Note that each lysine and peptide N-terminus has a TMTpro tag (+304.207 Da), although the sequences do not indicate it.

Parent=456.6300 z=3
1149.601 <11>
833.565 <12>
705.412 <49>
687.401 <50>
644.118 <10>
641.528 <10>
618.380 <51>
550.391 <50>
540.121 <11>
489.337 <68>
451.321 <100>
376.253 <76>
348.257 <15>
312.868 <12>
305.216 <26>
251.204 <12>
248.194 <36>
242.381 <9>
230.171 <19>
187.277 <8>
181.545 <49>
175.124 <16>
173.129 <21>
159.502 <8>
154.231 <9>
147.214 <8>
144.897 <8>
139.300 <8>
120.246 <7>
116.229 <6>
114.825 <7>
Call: AIESLVK (prob. 99%)
PTMs: only the fixed ones
Precursor mass error: +0.1 ppm
Share of listed intensity explained: 62%
Backbone bonds with an ion: 6 of 6
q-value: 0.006
Observed mass: 1366.868 Da
Matched peaks: 305.216 (whole tag) | 348.257 (a1) | 376.253 (b1) | 451.321 (y1) | 489.337 (b2) | 550.391 (y2) | 618.380 (b3) | 687.401 (b4-H2O) | 705.412 (b4)

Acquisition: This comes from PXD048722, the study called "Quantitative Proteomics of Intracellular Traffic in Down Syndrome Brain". Taxonomy: Mus musculus. Conditions of this sample: strain: Ts65Dn x B6C3F1 offspring; material: cerebral cortex synaptic fraction; extract: Triton-insoluble synaptic fraction. The peptides result from digestion with trypsin. Instrument | Orbitrap Fusion.